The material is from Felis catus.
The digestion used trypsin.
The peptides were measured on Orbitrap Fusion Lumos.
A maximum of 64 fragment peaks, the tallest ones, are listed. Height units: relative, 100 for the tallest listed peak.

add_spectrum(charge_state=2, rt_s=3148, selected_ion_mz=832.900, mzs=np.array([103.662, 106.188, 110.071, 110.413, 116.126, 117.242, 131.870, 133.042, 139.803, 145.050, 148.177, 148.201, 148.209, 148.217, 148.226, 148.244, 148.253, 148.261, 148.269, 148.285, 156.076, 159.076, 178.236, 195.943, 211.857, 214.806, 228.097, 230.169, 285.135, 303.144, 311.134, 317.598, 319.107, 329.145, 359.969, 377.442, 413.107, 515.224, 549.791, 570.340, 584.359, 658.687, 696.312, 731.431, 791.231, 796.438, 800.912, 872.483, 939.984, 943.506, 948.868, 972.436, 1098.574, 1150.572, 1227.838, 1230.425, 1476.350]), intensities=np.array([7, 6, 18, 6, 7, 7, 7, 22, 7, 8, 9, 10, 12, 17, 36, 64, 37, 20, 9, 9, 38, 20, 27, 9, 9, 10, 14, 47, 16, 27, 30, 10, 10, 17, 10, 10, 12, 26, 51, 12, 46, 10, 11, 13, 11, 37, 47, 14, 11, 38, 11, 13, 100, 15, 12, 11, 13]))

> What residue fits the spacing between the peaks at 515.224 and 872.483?
The gap is 357.259, which matches lysine (K) with a TMT 6/10/11-plex tag, residue mass 357.258.

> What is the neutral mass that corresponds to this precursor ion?
M = (m/z − 1.00728) × 2 = 1663.785 Da.

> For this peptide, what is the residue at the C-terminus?
Residue: histidine (H).

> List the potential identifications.
TGC(cam)TFPEK(tmt)PDFH
Conf.: 0.99

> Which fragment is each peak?
y1	156.076
y2	303.144
y4	515.224
y5	872.483
y7	1098.574
y7++	549.791
b2	159.076
b3	319.107
b8	1150.572
y2-H2O	285.135
internal K(tmt)PD	570.340
internal PEK(tmt)	584.359
internal FPEK(tmt)	731.431
internal PEK(tmt)PD	796.438
internal PEK(tmt)PDF	943.506
Imm-H	110.071
Imm-C(cam)	133.042
tag ion	230.169

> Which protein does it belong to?
Adenosine kinase (ADK, A0ABI8A0C3), residues 380 to 391.

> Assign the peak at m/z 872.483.
m/z 872.483 is y5: the last 5 residues (KPDFH), charge 1+.